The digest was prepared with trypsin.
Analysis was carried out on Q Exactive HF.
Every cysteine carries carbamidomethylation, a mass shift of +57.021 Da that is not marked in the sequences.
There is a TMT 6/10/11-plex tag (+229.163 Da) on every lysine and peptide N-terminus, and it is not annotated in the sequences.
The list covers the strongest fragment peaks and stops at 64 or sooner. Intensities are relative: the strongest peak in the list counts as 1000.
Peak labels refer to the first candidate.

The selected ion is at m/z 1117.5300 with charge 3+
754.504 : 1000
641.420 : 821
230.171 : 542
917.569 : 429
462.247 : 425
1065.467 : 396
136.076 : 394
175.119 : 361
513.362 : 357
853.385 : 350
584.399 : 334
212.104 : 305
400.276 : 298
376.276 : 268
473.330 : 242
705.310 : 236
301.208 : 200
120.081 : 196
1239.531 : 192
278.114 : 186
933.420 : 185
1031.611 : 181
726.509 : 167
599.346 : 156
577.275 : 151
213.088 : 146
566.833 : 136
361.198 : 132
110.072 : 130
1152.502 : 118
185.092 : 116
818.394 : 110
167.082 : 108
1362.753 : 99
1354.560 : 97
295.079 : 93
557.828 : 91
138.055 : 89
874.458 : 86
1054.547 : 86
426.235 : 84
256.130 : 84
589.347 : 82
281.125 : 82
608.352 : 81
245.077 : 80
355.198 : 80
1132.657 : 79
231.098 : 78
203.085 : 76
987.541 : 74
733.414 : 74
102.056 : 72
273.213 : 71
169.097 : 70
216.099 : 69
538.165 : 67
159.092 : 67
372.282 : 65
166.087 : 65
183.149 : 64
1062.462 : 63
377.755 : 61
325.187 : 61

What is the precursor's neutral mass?
From (m/z − 1.00728) × 3 we get 3349.568 Da.

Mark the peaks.
102.056 imm E; 120.081 imm F; 136.076 imm Y; 159.092 imm W; 167.082 int. SP-H2O; 175.119 y1; 185.092 int. SP; 213.088 int. PD; 216.099 int. NT; 230.171 cleaved tag; 231.098 int. TE; 245.077 int. ED; 273.213 a1; 278.114 int. YN; 295.079 int. M[Oxidation]M[Oxidation]; 301.208 b1; 361.198 y2; 372.282 a2; 400.276 b2; 462.247 y3; 513.362 b3; 538.165 int. M[Oxidation]M[Oxidation]QD; 577.275 y4; 584.399 b4; 641.420 b5; 726.509 a6; 754.504 b6; 853.385 y6; 917.569 b7; 1031.611 b8; 1065.467 y8; 1132.657 b9; 1152.502 y9; 1239.531 y10; 1354.560 y11; 1362.753 b11

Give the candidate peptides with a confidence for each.
AVLAGIYNTTELVM[Oxidation]M[Oxidation]QDSSPDFEDTWR
Match probability: 99%

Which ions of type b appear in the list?
b1, b2, b3, b4, b5, b6, b7, b8, b9 and b11.

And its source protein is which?
Ubiquinone biosynthesis protein COQ9, mitochondrial (Coq9, Q8K1Z0), residues 240 to 266.

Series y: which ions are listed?
y1, y2, y3, y4, y6, y8, y9, y10 and y11.